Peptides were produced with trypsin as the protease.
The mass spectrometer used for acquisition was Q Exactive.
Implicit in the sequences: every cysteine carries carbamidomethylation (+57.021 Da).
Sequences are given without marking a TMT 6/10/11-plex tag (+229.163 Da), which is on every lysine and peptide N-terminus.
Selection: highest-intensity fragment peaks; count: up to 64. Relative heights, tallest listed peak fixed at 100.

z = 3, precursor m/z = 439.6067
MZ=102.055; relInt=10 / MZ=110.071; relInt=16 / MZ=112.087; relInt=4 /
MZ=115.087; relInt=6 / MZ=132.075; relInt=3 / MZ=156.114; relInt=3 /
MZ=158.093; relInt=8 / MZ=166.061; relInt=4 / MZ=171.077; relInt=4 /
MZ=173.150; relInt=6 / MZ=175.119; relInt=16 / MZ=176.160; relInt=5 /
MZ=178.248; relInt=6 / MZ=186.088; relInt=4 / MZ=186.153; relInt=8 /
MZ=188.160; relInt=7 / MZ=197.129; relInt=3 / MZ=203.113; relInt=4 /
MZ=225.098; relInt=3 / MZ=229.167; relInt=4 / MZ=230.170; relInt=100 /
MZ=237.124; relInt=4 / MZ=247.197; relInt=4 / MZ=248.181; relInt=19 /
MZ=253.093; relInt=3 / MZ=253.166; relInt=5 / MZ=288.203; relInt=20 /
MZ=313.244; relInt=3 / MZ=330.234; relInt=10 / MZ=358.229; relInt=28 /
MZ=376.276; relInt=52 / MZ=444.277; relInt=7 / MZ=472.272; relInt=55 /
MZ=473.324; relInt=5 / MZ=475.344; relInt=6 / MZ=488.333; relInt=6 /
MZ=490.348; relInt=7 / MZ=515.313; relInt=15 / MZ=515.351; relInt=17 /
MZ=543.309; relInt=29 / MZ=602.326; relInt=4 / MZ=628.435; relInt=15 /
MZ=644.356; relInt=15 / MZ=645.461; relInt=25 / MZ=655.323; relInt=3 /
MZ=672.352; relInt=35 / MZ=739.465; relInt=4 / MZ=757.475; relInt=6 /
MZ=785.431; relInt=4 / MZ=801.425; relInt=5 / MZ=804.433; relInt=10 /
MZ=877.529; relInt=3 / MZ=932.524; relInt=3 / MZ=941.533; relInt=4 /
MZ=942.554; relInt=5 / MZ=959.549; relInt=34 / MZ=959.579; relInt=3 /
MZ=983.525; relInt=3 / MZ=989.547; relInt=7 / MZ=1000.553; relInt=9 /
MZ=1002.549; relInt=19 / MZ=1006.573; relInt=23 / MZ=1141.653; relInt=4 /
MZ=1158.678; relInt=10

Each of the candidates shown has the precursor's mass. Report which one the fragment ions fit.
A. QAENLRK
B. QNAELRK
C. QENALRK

B, peptide QNAELRK.

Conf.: 0.99
Peak identities: 376.276 y1 | 645.461 y3 | 959.579 y6 | 358.229 b1 | 472.272 b2 | 543.309 b3 | 672.352 b4 | 785.431 b5 | 941.533 b6 | 515.351 y2-NH3 | 628.435 y3-NH3 | 757.475 y4-NH3 | 942.554 y6-NH3 | 655.323 b4-NH3 | 330.234 a1 | 444.277 a2 | 515.313 a3 | 644.356 a4 | 158.093 int(NA-CO) | 186.088 int(NA) | 102.055 immonium E | 112.087 immonium R-NH3 | 230.170 whole tag